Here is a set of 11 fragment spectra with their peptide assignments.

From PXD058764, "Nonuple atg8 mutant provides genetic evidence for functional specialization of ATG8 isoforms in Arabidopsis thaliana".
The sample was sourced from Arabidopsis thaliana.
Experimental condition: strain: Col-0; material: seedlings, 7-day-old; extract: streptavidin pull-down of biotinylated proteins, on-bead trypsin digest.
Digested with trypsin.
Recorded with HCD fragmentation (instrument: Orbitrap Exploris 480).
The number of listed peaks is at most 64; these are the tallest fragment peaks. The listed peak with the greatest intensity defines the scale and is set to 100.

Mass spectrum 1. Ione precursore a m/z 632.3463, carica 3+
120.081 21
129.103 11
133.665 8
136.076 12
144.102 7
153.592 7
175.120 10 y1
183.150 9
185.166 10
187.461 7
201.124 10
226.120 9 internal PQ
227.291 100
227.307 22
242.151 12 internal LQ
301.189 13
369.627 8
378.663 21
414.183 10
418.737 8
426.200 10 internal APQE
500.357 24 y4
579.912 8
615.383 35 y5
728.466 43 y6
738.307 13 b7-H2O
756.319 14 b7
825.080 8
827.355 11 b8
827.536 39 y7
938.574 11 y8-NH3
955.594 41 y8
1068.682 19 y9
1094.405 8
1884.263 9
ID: QSDAPQEALQVLDIVLR
Confidence: 99%
Calculated mass: 1894.0160 Da
Backbone bonds with an ion: 8 of 16
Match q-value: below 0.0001
Precursor neutral mass: 1894.017 Da

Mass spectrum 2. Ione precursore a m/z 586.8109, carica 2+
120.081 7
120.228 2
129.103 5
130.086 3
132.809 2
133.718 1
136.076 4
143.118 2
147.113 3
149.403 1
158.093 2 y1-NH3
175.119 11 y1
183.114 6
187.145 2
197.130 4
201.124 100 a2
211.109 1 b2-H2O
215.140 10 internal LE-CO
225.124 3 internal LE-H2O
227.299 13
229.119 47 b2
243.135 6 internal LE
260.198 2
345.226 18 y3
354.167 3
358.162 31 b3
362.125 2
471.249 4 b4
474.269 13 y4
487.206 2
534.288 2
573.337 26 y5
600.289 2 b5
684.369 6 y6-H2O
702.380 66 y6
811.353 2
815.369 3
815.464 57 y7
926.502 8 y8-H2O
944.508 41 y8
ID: DLEIEVEGLR
Confidence: 99%
Calculated mass: 1171.6085 Da
Backbone bonds with an ion: 7 of 9
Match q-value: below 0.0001
Precursor neutral mass: 1171.607 Da

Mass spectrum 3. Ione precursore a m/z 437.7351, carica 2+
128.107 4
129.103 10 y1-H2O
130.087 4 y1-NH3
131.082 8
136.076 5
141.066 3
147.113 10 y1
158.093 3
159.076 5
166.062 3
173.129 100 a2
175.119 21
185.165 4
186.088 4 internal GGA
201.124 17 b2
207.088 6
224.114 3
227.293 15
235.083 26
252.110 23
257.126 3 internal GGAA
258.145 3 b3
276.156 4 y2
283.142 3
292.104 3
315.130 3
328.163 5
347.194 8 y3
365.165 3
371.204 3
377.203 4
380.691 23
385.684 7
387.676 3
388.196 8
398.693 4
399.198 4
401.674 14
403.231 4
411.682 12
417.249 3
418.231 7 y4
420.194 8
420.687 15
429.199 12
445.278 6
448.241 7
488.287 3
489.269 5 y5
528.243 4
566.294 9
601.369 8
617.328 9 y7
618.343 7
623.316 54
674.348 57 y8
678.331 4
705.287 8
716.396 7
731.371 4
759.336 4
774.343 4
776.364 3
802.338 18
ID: SLGGAAAAEK
Confidence: 99%
Calculated mass: 873.4556 Da
Backbone bonds with an ion: 7 of 9
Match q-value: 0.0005
Precursor neutral mass: 873.456 Da

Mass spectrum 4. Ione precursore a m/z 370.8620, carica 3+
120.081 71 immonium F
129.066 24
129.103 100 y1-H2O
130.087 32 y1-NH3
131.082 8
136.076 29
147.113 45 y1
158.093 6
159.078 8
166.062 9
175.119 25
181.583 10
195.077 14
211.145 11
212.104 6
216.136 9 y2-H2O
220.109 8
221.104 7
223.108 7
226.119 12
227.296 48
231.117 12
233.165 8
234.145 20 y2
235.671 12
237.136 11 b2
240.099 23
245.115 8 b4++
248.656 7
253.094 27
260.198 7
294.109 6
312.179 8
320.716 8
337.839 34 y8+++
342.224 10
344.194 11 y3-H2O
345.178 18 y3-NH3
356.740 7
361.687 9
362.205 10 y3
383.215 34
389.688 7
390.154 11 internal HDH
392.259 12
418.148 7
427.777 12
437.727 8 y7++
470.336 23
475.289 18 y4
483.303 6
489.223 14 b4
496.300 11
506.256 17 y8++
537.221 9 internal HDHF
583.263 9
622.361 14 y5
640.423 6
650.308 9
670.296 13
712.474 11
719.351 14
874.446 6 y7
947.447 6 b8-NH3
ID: VHDHFLQSK
Confidence: 99%
Calculated mass: 1109.5618 Da
Backbone bonds with an ion: 7 of 8
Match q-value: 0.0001
Precursor neutral mass: 1109.564 Da

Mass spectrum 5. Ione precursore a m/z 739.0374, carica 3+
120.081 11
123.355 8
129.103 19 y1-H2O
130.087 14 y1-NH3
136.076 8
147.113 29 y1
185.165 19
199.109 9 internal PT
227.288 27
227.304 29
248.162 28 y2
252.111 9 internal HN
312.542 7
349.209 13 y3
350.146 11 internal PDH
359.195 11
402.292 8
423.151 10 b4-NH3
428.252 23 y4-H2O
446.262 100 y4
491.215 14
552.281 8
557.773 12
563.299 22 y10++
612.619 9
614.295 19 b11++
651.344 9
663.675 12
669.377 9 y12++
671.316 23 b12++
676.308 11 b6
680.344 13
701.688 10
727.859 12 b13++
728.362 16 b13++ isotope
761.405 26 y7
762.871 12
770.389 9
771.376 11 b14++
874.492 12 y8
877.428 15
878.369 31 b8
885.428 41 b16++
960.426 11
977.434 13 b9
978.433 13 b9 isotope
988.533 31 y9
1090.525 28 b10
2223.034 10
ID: [Acetyl]-ANPDHVSDVLHNLSIDPTTK
Confidence: 99%
Calculated mass: 2214.0917 Da
Backbone bonds with an ion: 12 of 19
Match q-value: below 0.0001
Precursor neutral mass: 2214.090 Da

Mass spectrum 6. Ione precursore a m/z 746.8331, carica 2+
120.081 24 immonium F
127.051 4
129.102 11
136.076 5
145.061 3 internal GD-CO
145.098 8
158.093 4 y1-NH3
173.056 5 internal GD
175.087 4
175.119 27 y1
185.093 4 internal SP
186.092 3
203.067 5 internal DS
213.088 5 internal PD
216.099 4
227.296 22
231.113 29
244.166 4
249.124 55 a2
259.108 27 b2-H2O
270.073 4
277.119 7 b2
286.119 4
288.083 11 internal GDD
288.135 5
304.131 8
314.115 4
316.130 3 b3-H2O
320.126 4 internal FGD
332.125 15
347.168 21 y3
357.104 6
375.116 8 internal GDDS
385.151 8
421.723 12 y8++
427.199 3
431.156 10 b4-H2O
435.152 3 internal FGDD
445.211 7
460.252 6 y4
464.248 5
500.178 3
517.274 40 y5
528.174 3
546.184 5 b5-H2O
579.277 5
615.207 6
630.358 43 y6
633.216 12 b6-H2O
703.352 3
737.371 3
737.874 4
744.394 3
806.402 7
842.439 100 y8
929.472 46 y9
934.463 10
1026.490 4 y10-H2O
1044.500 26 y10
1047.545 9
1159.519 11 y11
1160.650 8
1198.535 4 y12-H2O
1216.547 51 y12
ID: EFGDDSPDLGLGDR
Confidence: 99%
Calculated mass: 1491.6478 Da
Backbone bonds with an ion: 10 of 13
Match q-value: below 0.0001
Precursor neutral mass: 1491.652 Da

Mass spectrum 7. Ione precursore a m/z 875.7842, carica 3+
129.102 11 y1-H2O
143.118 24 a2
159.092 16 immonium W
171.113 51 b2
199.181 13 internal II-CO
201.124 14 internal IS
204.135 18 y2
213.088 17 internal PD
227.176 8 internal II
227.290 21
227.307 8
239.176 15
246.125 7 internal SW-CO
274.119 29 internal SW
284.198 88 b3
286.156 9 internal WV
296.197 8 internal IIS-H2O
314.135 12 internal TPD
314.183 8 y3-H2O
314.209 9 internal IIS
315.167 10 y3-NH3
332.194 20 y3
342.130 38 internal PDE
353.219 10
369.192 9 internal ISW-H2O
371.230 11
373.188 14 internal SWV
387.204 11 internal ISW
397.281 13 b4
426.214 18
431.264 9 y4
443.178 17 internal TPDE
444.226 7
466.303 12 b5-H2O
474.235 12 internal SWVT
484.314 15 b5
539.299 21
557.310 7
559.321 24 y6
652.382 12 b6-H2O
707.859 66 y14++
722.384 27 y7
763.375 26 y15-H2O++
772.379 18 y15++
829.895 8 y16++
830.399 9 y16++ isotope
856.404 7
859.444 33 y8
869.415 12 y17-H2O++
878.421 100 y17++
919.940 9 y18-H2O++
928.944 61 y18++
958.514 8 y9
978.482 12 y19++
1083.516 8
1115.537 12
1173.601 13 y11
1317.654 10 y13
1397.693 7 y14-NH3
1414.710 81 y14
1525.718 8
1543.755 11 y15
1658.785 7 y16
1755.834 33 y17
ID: AVIISWVTPDEPGSSQVHYGAVQGK
Confidence: 99%
Calculated mass: 2624.3235 Da
Backbone bonds with an ion: 19 of 24
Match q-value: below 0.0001
Precursor neutral mass: 2624.331 Da

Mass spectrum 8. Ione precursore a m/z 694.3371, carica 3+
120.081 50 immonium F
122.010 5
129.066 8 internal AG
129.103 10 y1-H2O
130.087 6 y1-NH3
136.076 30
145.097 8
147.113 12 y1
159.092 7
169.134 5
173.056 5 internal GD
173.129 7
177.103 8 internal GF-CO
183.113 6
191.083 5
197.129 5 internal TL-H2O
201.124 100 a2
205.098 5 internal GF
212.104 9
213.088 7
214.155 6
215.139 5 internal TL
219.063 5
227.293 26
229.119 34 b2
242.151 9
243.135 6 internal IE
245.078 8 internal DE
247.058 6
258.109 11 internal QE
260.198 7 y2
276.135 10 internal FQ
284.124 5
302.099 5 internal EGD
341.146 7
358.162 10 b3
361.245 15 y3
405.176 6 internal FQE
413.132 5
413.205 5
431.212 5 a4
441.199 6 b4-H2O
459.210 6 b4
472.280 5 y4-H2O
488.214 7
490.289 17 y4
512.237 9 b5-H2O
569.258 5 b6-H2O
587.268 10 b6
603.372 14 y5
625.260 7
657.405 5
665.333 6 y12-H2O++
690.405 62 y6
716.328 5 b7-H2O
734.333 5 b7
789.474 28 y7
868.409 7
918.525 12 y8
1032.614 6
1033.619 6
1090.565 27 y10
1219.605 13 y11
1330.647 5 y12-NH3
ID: DIETAGFQEGDEVSLETLK
Confidence: 99%
Calculated mass: 2079.9848 Da
Backbone bonds with an ion: 15 of 18
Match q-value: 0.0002
Precursor neutral mass: 2079.989 Da

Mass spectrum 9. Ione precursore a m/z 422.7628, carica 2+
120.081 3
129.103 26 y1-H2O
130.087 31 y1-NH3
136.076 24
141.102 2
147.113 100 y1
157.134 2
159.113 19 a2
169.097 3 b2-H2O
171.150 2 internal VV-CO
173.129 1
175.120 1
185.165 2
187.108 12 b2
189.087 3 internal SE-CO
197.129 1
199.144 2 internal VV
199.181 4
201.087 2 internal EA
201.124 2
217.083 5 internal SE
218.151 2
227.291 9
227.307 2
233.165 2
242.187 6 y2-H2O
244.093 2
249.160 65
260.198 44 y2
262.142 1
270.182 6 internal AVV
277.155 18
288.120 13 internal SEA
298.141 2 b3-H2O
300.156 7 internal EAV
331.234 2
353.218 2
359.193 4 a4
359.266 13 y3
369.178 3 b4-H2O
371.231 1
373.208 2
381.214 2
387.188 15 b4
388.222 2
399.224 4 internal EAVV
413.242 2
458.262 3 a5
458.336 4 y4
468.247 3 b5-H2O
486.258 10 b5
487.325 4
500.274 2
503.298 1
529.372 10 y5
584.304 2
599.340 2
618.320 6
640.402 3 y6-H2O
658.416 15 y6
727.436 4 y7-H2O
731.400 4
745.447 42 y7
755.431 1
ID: VSEAVVLK
Confidence: 90%
Calculated mass: 843.5066 Da
Backbone bonds with an ion: 7 of 7
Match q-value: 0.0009
Precursor neutral mass: 843.511 Da

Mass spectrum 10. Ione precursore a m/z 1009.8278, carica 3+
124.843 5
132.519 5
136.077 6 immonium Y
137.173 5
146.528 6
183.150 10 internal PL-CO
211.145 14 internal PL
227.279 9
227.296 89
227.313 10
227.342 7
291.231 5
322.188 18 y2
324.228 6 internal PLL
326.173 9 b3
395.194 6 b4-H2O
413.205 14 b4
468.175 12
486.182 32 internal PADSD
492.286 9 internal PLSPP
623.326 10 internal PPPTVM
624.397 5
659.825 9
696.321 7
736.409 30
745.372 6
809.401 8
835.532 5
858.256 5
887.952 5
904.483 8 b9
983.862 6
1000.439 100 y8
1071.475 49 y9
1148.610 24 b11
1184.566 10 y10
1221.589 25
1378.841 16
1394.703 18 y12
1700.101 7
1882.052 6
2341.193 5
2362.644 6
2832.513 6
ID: DPLSPPPTVMIPADSDPLLAPSSYEDFR
Confidence: 90%
Calculated mass: 3026.4583 Da
Backbone bonds with an ion: 9 of 27
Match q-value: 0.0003
Precursor neutral mass: 3026.462 Da

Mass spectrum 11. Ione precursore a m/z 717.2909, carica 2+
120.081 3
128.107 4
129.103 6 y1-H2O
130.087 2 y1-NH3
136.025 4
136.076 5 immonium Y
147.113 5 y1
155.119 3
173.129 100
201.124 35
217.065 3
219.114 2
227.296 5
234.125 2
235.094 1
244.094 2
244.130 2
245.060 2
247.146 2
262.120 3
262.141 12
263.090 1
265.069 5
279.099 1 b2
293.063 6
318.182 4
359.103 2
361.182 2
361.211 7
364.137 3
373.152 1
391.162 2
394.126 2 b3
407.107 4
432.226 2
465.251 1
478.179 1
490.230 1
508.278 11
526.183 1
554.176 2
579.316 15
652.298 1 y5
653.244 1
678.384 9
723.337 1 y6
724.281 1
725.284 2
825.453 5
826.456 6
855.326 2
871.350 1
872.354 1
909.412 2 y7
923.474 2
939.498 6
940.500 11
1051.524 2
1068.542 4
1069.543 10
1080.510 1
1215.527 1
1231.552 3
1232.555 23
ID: YDDMWAGWC[Methylthio]IK
Confidence: 90%
Calculated mass: 1432.5614 Da
Backbone bonds with an ion: 6 of 10
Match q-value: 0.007
Precursor neutral mass: 1432.567 Da